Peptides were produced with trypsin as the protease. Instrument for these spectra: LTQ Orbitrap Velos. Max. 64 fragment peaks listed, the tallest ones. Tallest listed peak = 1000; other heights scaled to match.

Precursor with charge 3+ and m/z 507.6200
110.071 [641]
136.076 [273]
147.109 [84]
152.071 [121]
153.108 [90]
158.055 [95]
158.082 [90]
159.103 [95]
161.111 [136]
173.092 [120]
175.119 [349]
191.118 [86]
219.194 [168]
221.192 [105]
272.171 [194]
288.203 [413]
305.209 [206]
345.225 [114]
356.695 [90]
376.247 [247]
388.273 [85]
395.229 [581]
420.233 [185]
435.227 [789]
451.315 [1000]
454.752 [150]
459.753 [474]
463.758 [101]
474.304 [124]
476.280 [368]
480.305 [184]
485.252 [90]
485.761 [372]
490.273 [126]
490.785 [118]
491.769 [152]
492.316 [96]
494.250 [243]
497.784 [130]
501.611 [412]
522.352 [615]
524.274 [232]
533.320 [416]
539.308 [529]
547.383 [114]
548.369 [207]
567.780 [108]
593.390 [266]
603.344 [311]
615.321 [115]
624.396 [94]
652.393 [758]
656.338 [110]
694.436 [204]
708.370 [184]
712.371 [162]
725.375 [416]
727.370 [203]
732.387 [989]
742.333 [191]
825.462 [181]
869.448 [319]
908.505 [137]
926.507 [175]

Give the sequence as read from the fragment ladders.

Since the precursor at m/z 507.6200 has charge 3+, its neutral mass is 1519.838 Da.

y series | from C-terminus | start H2O + H+ (19.018):
y1 175.119: +156.101 = R
y(n) 474.304: +299.185 = an unassigned stretch
y(n) 603.344: +129.040 = E
y(n) 732.387: +129.043 = E
y(n) 869.448: +137.061 = H
Intact peptide (MH+) less the final y ion: 651.40 = an unassigned stretch

b fragments, read from the N-terminus, starting with one proton (1.007):
b1 376.247: +375.240 = A with the terminal +304.21
b2 539.308: +163.061 = Y
b3 652.393: +113.085 = L/I

Sequence with mass gaps: (itraq8)-AYLHEE{299.185}R. I and L are not distinguished.

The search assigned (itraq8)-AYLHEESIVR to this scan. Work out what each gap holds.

SIV accounts for the 299.185 gap (calc. 299.185).
The whole peptide comes to 1519.830 Da, against 1519.838 measured.

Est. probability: 0.99
Peak identities:
ion	m/z
H immonium	110.071
Y immonium	136.076
y1	175.119
b1	376.247
b4^2+	395.229
y7^2+	435.227
b5^2+	459.753
y4	474.304
y8^2+	491.769
prec-H2O^3+	501.611
b6^2+	524.274
b2	539.308
y5	603.344
b8-H2O^2+	615.321
a3	624.396
b3	652.393
y6	732.387
y7	869.448